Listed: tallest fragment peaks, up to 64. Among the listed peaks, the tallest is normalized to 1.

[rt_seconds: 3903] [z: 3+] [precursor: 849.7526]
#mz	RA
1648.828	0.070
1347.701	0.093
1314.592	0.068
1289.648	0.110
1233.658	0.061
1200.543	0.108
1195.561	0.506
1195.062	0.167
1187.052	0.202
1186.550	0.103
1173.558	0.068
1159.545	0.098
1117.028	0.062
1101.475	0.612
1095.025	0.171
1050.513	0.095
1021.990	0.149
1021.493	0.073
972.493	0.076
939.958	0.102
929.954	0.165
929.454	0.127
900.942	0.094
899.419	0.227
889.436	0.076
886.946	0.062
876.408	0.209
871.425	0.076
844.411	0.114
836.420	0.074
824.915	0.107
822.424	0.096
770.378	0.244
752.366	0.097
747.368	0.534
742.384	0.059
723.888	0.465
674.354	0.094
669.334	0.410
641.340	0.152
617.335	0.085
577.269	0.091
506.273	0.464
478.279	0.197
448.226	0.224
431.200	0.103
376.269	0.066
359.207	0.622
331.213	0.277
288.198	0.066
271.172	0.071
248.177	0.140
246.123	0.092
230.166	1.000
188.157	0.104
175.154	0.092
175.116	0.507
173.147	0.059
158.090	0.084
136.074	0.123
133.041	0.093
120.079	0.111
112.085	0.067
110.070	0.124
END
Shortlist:
1) [+229.1629]-EFYTESDVNK[+229.1629]EGLEC[+57.0215]LR - 0.99
Modifications: a TMT 6/10/11-plex tag on the N-terminus, a TMT 6/10/11-plex tag on K10 and carbamidomethylation on C15
Elemental formula: C105[13C]8H177N25[15N]2O37S
Explained intensity: 79%
Cleavages seen: 15 of 16
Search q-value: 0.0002
Source protein: Adenylate cyclase type 2 (Adcy2, Q80TL1)
Organism: Mus musculus
Observed mass: 2546.236 Da
Residues the ladder does not order: S6-D7
Explained peaks: {"230.166": "tag ion", "359.207": "b1", "1101.475": "b7", "747.368": "y6", "175.116": "y1", "723.888": "y10^2", "506.273": "b2", "669.334": "b3", "331.213": "a1", "770.378": "b4", "899.419": "b5", "448.226": "y3", "876.408": "y7", "478.279": "a2", "1095.025": "y16^2", "929.954": "b12^2+i", "641.340": "a3", "1021.990": "y15^2+i", "929.454": "b12^2", "136.074": "imm. Y", "120.079": "imm. F", "1200.543": "b8", "824.915": "y12^2", "431.200": "y3-17", "939.958": "y14^2", "752.366": "b4-18", "1050.513": "b14^2", "674.354": "y9^2", "900.942": "b11^2", "1347.701": "y9", "133.041": "imm. C(cam)", "577.269": "y4", "617.335": "y8^2", "158.090": "y1-17", "871.425": "a5", "889.436": "y13^2", "836.420": "b10^2", "1021.493": "y15^2", "271.172": "y2-17", "1648.828": "y12", "1314.592": "b9", "112.085": "imm. R-17", "288.198": "y2", "1233.658": "y8", "742.384": "a4"}

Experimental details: The specimen is from Mus musculus. Sample conditions: run type: fraction series; material: striatum; mixed conditions: vehicle + L-dopa and sitagliptin + L-dopa; fraction: fraction 09. Digestion of the proteins employed trypsin. Run on Orbitrap Exploris 240, fragmented with HCD.